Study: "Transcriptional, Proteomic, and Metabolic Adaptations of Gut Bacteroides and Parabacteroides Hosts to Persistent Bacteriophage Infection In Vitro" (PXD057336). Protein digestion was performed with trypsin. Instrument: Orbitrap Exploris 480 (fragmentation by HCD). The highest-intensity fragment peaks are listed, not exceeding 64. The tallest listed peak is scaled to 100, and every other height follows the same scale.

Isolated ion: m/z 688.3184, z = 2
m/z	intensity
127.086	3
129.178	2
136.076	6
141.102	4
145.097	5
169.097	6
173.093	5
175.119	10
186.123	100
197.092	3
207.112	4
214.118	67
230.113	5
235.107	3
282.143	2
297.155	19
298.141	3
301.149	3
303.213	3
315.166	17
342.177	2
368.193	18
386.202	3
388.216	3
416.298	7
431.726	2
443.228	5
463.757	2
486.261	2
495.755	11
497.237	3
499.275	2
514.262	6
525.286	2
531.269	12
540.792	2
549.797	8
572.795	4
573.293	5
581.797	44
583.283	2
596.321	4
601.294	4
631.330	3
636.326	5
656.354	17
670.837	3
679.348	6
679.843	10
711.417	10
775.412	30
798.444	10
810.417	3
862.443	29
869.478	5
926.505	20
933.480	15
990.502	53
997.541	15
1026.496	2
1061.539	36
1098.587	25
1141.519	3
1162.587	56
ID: YADSEDVAHVNR (90%)
Mods: none; Calculated mass: 1374.6164 Da; Backbone bonds with an ion: 6 of 11; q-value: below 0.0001; Precursor neutral mass: 1374.622 Da; Residues the ladder does not order: Y1-A2, S4-E5, D6-V7, H9-N11
Ion assignments: immonium Y at 136.076, y1 at 175.119, a2 at 207.112, b2 at 235.107, y4 at 525.286, y5 at 596.321, y7 at 810.417, y9 at 1026.496, y10 at 1141.519
Looks chimeric with: NVTAGASPM[Oxidation]DIKR (2+), giving b2 at 214.118, y2 at 303.213, b3 at 315.166, b4 at 386.202, y3 at 416.298, b6 at 514.262, b7 at 601.294, y6 at 775.412, y7 at 862.443, y8 at 933.480, y9 at 990.502, y10 at 1061.539, y11 at 1162.587